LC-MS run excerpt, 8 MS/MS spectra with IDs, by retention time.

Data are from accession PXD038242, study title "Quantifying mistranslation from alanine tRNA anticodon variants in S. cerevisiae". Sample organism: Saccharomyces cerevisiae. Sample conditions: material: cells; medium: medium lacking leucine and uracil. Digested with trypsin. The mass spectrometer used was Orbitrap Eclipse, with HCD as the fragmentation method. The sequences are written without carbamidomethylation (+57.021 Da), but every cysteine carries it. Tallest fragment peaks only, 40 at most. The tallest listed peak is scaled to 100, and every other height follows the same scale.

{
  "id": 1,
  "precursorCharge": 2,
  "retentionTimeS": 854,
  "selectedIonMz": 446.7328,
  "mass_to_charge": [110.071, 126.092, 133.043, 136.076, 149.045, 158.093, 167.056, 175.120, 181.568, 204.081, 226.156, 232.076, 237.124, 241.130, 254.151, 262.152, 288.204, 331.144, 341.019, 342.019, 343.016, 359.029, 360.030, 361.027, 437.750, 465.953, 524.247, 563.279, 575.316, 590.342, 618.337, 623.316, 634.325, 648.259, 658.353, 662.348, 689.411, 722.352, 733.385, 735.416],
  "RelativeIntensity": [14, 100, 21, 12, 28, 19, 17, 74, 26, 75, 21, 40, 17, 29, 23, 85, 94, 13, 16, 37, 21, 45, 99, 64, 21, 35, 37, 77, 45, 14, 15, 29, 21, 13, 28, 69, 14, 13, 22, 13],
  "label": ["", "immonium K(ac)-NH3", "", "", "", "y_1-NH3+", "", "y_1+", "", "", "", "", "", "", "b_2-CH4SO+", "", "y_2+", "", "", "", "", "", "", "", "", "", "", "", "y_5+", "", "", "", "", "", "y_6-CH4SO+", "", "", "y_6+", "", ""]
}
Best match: K[Acetyl]M[Oxidation]ATDIR (confidence 0.99)
Calculated monoisotopic mass: 891.4484 Da
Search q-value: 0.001
Residues whose order the peaks leave open: A3-D5

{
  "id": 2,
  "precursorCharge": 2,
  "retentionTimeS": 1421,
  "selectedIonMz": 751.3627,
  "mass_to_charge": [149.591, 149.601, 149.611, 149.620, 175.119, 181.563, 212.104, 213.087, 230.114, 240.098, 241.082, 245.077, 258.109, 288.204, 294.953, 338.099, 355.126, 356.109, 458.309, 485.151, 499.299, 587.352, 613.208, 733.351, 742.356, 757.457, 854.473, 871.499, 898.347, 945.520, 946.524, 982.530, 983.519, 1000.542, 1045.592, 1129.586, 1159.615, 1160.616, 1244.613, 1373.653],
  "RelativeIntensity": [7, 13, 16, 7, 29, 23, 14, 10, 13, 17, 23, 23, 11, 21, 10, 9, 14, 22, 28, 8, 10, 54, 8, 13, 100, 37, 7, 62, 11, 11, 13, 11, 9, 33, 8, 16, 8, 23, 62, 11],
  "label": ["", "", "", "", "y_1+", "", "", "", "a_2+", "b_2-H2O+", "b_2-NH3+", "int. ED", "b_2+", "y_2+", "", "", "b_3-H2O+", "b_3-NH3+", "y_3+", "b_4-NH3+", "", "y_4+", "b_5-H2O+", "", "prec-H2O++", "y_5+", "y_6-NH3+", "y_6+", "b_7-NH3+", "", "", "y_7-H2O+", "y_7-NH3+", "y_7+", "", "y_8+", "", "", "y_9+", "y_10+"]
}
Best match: QEDEENK[Acetyl]EK[Acetyl]LR (confidence 0.90)
Calculated monoisotopic mass: 1500.7056 Da
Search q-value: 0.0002
Residues whose order the peaks leave open: none

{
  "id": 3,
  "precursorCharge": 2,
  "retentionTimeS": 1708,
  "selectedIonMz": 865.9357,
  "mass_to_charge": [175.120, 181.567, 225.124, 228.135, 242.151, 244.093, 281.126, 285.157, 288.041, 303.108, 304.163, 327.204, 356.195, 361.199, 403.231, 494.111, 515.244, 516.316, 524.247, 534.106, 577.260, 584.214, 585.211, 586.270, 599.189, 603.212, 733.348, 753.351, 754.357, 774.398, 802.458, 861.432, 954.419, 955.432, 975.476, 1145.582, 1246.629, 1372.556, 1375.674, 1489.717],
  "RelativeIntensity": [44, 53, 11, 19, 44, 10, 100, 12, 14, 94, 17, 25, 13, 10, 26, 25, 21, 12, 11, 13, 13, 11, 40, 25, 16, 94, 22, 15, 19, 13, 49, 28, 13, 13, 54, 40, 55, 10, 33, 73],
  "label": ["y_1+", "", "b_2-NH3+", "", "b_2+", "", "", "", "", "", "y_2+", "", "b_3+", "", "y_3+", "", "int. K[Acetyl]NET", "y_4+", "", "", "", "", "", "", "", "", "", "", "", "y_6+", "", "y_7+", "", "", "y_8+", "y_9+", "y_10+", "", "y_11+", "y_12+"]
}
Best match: AK[Acetyl]NETK[Acetyl]NSEEIVER (confidence 0.90)
Calculated monoisotopic mass: 1729.8483 Da
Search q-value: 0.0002
Residues whose order the peaks leave open: A1-K2

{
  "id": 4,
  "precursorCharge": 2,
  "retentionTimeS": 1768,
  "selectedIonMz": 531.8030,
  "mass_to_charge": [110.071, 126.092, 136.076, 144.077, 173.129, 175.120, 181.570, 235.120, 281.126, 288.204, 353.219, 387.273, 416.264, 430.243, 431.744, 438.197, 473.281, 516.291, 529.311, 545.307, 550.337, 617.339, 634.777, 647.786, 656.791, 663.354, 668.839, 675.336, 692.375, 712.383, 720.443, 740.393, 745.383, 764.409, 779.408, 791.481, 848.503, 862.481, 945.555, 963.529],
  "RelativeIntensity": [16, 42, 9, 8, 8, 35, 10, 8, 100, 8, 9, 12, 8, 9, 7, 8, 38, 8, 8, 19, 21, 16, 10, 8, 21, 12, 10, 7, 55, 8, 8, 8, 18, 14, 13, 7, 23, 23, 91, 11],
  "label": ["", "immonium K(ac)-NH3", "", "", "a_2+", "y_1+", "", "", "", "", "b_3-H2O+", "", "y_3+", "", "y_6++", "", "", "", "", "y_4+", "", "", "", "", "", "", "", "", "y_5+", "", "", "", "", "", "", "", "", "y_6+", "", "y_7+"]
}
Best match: VTK[Acetyl]FEAK[Acetyl]R (confidence 0.90)
Calculated monoisotopic mass: 1061.5869 Da
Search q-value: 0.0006
Residues whose order the peaks leave open: A6-K7

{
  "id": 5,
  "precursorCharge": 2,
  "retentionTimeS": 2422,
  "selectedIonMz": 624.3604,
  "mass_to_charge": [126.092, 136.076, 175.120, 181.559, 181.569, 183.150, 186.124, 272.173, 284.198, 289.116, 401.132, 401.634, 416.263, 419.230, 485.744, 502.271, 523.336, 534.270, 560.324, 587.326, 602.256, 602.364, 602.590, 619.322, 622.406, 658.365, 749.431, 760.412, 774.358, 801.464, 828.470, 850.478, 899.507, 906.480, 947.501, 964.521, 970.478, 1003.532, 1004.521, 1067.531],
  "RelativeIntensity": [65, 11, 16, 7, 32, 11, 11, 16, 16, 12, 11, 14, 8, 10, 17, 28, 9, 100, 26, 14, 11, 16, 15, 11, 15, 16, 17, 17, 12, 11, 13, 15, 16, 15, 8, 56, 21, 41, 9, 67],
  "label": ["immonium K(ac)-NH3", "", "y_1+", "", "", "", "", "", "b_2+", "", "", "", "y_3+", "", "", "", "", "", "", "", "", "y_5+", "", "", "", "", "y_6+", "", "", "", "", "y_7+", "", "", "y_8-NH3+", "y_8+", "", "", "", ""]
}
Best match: IK[Acetyl]NTFSVAK[Acetyl]R (confidence 0.90)
Calculated monoisotopic mass: 1246.7034 Da
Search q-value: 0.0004
Residues whose order the peaks leave open: I1-K2, S6-V7, A8-K9

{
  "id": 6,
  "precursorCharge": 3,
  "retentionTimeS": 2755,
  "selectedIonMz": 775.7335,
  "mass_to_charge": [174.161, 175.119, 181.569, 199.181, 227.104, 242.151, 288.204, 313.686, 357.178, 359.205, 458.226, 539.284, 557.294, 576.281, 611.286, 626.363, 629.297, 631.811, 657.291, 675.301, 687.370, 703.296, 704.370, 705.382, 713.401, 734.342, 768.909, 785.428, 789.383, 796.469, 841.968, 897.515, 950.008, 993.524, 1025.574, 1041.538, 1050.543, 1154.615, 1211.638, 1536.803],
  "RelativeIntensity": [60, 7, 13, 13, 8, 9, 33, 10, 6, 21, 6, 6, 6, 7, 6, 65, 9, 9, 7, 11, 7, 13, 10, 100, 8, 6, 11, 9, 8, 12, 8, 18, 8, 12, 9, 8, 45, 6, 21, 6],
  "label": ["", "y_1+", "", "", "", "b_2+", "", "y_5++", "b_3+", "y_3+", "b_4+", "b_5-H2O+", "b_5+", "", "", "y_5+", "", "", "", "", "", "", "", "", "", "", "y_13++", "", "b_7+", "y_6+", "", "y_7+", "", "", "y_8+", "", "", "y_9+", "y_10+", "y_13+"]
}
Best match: AK[Acetyl]DTVMTPEVGEQTK[Acetyl]PK[Acetyl]PSR (confidence 0.90)
Calculated monoisotopic mass: 2324.1682 Da
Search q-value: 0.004
Residues whose order the peaks leave open: A1-K2, M6-T7, P8-V10, P16-K17, P18-S19

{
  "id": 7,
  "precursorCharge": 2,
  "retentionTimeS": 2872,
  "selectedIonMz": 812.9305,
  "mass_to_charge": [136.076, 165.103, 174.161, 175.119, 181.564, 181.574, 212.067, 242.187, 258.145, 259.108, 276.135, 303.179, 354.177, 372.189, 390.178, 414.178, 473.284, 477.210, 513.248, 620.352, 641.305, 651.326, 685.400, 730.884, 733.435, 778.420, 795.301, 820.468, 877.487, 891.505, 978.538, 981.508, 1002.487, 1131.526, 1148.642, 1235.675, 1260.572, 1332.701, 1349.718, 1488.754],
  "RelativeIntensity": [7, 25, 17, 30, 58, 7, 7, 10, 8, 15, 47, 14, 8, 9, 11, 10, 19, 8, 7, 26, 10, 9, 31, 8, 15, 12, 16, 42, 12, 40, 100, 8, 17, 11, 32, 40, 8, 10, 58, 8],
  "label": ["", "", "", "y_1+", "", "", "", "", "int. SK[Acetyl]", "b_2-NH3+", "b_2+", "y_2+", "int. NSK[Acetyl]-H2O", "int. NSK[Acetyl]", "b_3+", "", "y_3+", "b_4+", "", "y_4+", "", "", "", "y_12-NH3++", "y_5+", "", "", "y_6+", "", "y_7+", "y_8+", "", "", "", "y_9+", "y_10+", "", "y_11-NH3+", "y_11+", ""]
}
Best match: FQNSK[Acetyl]SASLFK[Acetyl]QR (confidence 0.90)
Calculated monoisotopic mass: 1623.8369 Da
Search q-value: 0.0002
Residues whose order the peaks leave open: F1-Q2

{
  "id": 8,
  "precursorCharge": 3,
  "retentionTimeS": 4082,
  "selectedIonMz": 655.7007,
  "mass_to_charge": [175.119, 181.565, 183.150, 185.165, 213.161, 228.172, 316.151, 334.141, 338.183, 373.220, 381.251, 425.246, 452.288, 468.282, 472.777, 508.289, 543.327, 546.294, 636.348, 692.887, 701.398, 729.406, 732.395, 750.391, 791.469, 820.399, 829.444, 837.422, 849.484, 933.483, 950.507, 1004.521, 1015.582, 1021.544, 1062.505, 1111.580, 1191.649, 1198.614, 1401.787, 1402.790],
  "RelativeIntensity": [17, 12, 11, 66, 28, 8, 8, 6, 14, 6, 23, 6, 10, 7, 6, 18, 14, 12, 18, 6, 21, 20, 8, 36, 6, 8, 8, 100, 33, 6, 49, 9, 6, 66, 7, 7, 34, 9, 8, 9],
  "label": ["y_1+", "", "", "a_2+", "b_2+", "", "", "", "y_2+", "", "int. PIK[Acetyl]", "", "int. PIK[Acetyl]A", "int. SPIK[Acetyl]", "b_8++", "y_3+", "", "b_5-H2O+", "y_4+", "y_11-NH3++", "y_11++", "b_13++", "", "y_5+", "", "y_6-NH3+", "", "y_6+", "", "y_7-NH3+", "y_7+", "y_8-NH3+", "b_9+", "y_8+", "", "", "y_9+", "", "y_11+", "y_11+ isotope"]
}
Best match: VIYTSPIK[Acetyl]ALSNQK[Acetyl]YR (confidence 0.90)
Calculated monoisotopic mass: 1964.0731 Da
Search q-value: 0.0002
Residues whose order the peaks leave open: V1-I2, Y3-S5, P6-I7